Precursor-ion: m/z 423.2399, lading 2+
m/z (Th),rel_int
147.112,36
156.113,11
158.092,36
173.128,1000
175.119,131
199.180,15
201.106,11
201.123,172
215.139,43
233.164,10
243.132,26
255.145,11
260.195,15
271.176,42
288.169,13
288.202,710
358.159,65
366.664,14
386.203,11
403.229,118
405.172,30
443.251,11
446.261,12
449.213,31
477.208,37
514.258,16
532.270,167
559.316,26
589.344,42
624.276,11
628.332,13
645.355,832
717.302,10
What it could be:
1. SILEDLR (leaning, 70%)
2. SIIEDLR (doubtful, 25%)
The I/L forms fit the peaks equally well.
Observed mass: 844.465 Da
Fragment annotation, taking the likeliest candidate:
- a2+, 173.128
- y5+, 645.355
- y2+, 288.202
- b2+, 201.123
- y4+, 532.270
- y1+, 175.119
- y3+, 403.229
- internal LED, 358.159
- internal LE-CO, 215.139
- y2-NH3+, 271.176
- y1-NH3+, 158.092
- internal LE, 243.132
- y4-H2O+, 514.258
- y5-NH3+, 628.332
- b4+, 443.251
- y3-NH3+, 386.203

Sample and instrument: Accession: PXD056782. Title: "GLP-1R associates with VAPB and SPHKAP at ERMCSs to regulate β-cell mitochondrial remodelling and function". Taxon: Rattus norvegicus. Sample details: material: beta cell line (insulinoma cells); extract: anti-FLAG co-immunoprecipitate, on-bead tryptic digest. The protease here was trypsin. Fragment spectra were generated by HCD and measured on Q Exactive.